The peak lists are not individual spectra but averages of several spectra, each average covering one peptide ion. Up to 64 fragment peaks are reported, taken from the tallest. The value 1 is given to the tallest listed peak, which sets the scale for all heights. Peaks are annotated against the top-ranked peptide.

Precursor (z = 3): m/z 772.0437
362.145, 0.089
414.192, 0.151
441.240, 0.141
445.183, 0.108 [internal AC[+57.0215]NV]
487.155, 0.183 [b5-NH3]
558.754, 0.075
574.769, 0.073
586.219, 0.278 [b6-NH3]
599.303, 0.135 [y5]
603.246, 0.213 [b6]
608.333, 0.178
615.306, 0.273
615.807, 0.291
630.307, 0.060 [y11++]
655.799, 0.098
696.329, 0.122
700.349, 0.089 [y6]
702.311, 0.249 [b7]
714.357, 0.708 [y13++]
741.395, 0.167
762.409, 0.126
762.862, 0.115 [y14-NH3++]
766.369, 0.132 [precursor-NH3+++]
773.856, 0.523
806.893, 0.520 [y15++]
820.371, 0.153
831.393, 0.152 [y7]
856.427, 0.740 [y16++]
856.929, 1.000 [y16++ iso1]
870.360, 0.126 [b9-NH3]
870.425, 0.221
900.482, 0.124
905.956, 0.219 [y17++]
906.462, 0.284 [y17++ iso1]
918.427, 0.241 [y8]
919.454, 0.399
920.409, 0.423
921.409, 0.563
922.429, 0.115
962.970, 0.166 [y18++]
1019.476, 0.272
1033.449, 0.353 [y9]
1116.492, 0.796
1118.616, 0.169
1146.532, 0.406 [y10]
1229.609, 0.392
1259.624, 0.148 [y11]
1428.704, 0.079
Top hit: GTAC[+57.0215]NVVANPALLDSMTHLSDK - 0.99
Chemical formula: C96H160N28O34S2
Matched intensity: 52%
Bond coverage: 12 of 21
Stretches of unproven order: G1-C4, A8-N9, P10-A11, H18-K22

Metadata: The origin of the sample is Zea mays. Fragmentation used: CID.